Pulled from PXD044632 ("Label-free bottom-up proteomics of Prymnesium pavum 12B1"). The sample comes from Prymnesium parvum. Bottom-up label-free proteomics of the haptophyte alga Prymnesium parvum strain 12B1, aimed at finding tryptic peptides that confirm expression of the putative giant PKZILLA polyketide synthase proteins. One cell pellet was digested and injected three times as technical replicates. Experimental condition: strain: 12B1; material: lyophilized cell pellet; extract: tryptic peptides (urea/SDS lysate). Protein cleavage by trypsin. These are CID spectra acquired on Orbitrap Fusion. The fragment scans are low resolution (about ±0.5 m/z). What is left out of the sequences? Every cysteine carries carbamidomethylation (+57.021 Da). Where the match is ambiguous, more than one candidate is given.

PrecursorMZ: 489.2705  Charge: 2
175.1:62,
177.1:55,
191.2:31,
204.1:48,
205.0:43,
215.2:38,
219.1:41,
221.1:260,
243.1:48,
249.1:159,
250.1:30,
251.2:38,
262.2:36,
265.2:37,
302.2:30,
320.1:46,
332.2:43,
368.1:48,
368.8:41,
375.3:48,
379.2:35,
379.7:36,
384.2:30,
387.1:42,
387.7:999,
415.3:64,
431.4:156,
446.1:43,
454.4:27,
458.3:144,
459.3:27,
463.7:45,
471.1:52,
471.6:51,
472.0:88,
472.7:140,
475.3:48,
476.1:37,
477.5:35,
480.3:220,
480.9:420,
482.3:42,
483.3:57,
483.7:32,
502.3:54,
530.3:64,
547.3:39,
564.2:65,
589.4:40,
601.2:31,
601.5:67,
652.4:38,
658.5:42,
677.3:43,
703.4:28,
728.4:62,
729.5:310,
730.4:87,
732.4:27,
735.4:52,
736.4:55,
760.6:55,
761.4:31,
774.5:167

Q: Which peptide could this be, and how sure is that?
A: TFANIVQGK
Confidence: 0.98
Other candidates: none

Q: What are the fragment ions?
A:
204.1 y2+
221.1 a2+
249.1 b2+
302.2 b3-H2O+
320.1 b3+
332.2 y3+
431.4 y4+
480.3 precursor-H2O++
530.3 b5-NH3+
547.3 b5+
658.5 y6+
729.5 y7+
730.4 y7+ iso1
774.5 b7+

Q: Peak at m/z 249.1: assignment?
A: m/z 249.1 is assigned as b2+, that is, the first 2 residues (TF), charge 1+.